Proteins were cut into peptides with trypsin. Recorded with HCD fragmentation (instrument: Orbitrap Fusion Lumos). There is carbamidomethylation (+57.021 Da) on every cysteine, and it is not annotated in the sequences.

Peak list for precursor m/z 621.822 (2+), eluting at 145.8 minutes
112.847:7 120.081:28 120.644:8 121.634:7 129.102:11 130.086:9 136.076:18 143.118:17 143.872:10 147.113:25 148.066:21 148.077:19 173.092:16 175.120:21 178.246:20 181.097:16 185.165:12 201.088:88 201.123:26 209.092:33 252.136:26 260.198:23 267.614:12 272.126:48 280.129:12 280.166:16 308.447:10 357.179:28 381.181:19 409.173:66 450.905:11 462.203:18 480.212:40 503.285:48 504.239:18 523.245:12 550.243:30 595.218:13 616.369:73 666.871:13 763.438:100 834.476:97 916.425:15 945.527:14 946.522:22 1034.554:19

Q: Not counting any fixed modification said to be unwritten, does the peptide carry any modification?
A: Reportable modification: yes; cyclisation to pyroglutamate on the N-terminus.

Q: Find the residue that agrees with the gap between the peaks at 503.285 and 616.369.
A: Measured gap 113.084 versus residue mass 113.084: a match to leucine or isoleucine (L/I).

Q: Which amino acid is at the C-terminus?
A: The residue is lysine (K).

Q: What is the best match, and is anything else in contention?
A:
1. (-17.03)-QPAEAFLNELK, almost certain

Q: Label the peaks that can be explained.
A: 120.08 immonium F | 129.10 y1-H2O | 130.09 y1-NH3 | 147.11 y1 | 173.09 internal AE-CO | 181.10 a2 | 201.09 internal AE | 209.09 b2 | 252.14 a3 | 260.20 y2 | 272.13 internal AEA | 280.13 b3 | 357.18 internal LNE | 381.18 a4 | 409.17 b4 | 462.20 b5-H2O | 480.21 b5 | 503.29 y4 | 616.37 y5 | 763.44 y6 | 834.48 y7 | 1034.55 y9

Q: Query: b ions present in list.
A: b2, b3, b4 and b5.

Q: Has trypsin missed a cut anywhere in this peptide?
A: No site was missed.

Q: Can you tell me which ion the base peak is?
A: The identity of the m/z 763.438 peak is y6: the last 6 residues (FLNELK), charge 1+.